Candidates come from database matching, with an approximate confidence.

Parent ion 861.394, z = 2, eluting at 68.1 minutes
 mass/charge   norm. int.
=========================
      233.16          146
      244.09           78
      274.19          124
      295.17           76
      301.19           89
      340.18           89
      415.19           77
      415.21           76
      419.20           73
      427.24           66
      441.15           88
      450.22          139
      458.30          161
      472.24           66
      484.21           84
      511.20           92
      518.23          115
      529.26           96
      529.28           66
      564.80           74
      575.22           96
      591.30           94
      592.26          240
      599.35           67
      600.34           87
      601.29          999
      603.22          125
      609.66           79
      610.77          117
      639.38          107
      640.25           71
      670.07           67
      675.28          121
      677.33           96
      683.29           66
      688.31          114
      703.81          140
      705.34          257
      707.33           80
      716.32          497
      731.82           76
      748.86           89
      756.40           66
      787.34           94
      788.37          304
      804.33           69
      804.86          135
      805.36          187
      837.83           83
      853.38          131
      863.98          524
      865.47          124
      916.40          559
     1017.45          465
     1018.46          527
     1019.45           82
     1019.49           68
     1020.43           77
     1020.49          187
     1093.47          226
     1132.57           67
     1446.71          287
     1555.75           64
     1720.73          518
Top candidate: IFGC[Carbamidomethyl]NLTEADPDDVR 99%
Mods: carbamidomethylation on C4 | Formula: C72H112N20O27S | Protein: Phosphatidylserine decarboxylase proenzyme 1, mitochondrial (psd1, O14333)
Explained peaks: 274.19 = y2, 601.29 = y5, 716.32 = y6, 916.40 = y8, 1017.45 = y9, 804.86 = y14(2+), 592.26 = b5, 705.34 = b6, 575.22 = b5-17, 688.31 = b6-17, 788.37 = b7-18, 233.16 = a2, 805.36 = y14(2+) iso1, 1018.46 = y9 iso1

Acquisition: Origin (species): Schizosaccharomyces pombe 927. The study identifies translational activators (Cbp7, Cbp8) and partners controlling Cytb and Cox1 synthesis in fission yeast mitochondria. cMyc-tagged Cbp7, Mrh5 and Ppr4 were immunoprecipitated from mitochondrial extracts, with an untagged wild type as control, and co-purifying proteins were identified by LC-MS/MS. Anti-cMyc immunoprecipitation from mitochondria (Mg2+), short SDS-PAGE migration, Coomassie staining, in-gel trypsin digestion; nanoElute C18 Aurora column 100 min gradient, timsTOF Pro PASEF DDA, m/z 100-1700. Recorded for this sample: material: mitochondria; extract: anti-cMyc immunoprecipitate. Peptides were produced with trypsin as the protease. Measured on timsTOF Pro.